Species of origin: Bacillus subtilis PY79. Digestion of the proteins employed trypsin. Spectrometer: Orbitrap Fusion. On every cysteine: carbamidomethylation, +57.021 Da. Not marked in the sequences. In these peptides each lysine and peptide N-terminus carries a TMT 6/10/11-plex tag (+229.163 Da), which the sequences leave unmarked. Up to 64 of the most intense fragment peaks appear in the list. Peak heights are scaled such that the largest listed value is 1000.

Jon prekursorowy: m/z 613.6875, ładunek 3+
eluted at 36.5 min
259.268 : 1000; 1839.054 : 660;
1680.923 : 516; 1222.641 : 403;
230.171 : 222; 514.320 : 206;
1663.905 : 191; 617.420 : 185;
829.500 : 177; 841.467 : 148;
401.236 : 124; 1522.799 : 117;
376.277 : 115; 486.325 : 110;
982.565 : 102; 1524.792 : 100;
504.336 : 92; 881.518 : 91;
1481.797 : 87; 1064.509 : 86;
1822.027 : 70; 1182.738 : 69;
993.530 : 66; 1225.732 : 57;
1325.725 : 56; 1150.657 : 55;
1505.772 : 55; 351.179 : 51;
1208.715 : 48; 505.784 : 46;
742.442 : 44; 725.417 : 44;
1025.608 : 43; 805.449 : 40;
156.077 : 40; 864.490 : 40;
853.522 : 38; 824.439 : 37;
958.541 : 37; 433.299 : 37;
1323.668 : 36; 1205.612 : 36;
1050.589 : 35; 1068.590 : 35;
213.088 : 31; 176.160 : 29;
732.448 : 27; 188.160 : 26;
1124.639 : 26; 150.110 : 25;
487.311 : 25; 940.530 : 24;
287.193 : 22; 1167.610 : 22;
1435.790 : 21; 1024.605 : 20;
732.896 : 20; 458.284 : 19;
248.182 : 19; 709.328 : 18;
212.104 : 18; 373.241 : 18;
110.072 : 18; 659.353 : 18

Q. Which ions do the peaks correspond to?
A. [(376.28, "y_1 +K"), (504.34, "y_2 +Q"), (617.42, "y_3 +I"), (732.45, "y_4 +D"), (829.50, "y_5 +P"), (958.54, "y_6 +E"), (287.19, "b_1 +G"), (401.24, "b_2 +N"), (514.32, "b_3 +L"), (725.42, "b_5 +PN"), (881.52, "b_6 +R"), (505.78, "b_7^2 +E"), (1222.64, "b_9 +PD"), (487.31, "y_2-17"), (940.53, "y_6-18"), (864.49, "b_6-17"), (993.53, "b_7-17"), (1205.61, "b_9-17"), (373.24, "a_2"), (486.33, "a_3"), (853.52, "a_6"), (1839.05, "p"), (709.33, "int. PNREPD"), (230.17, "whole tag")]

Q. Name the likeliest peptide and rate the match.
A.
  GNLPNREPDIQK: high, 99%

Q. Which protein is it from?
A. Isoleucine--tRNA ligase (ileS, Q45477), residues 18 to 29.

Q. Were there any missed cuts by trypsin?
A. Yes; the enzyme missed 1, after R6.

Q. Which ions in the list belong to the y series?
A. y1, y2, y3, y4, y5 and y6.

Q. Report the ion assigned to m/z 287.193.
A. m/z 287.193 is assigned as b_1, that is, the first residue (G), charge 1+.